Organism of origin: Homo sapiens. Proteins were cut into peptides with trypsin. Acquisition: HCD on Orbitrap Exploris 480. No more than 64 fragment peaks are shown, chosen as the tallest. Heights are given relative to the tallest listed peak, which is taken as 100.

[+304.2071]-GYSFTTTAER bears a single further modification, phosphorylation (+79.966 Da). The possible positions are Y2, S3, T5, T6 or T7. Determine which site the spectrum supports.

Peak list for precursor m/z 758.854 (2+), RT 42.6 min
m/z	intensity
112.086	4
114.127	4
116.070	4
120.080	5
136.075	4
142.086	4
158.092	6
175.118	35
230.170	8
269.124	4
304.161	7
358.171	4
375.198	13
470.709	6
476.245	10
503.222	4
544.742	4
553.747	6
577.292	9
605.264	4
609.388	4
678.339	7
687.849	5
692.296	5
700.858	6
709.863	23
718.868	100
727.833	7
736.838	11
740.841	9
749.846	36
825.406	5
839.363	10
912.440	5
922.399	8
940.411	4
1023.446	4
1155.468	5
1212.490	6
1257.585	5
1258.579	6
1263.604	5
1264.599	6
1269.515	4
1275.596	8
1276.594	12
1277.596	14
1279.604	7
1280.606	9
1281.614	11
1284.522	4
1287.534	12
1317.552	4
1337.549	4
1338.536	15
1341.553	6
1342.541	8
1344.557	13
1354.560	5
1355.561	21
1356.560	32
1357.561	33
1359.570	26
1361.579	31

The site is Y2, and the peptide is written [+304.2071]-GY[+79.9663]SFTTTAER. Ion(s) b2+ at 605.264 and y8+ at 912.440: match for Y2, no match for S3. Y2 fits y6+ at 678.339, b4+ at 839.363 and y8+ at 912.440; the alternative, T5, fails to. Placement on Y2 fits y5+ at 577.292, y6+ at 678.339 and b4+ at 839.363; placement on T6 does not.

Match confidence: firm, 99%
Fragment matches:
immonium R-NH3	112.09
immonium F	120.08
immonium Y	136.08
y1-NH3+	158.09
y1+	175.12
y2+	304.16
y3-NH3+	358.17
y3+	375.20
y4+	476.25
y5+	577.29
b2+	605.26
y6+	678.34
b3+	692.30
p-H3PO4++	709.86
p-H2O++	749.85
y7+	825.41
b4+	839.36
y8+	912.44
b5-H2O+	922.40
b5+	940.41
b6-H2O+	1023.45
y9+	1155.47